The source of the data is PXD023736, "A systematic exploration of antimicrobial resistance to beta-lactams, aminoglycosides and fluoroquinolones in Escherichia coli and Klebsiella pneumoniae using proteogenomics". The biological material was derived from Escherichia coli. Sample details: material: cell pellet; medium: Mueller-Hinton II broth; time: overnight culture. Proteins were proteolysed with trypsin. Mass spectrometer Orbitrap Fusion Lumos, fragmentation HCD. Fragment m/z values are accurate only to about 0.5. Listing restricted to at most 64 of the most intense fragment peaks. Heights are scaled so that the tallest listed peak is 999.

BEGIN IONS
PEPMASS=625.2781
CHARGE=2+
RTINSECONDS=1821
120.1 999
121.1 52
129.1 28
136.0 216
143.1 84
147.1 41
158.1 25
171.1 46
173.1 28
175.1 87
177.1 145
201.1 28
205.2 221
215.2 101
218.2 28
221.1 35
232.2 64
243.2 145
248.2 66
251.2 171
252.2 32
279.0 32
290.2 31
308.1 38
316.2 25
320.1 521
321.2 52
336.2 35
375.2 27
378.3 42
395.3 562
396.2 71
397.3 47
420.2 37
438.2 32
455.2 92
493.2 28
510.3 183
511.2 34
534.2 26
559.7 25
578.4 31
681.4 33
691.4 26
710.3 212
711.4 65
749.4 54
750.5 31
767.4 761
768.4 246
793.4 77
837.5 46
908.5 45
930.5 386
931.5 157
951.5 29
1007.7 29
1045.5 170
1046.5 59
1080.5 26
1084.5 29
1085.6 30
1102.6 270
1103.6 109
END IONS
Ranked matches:
* FGDYGSIDYGR	firm
Mods: none | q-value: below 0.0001 | Taxon: Escherichia coli | Measured neutral mass: 1248.542 Da | Stretches of unproven order: S6-I7
Ion assignments: 136.0: Imm-Y, 158.1: y1-NH3, 175.1: y1, 177.1: a2, 205.2: b2, 215.2: y2-NH3, 232.2: y2, 320.1: b3, 378.3: y3-NH3, 395.3: y3, 396.2: y3 isotope, 455.2: a4, 493.2: y4-NH3, 510.3: y4, 511.2: y4 isotope, 710.3: y6, 711.4: y6 isotope, 749.4: y7-H2O, 750.5: y7-H2O isotope, 767.4: y7, 768.4: y7 isotope, 837.5: b8-H2O, 930.5: y8, 931.5: y8 isotope, 1045.5: y9, 1046.5: y9 isotope, 1084.5: y10-H2O, 1102.6: y10, 1103.6: y10 isotope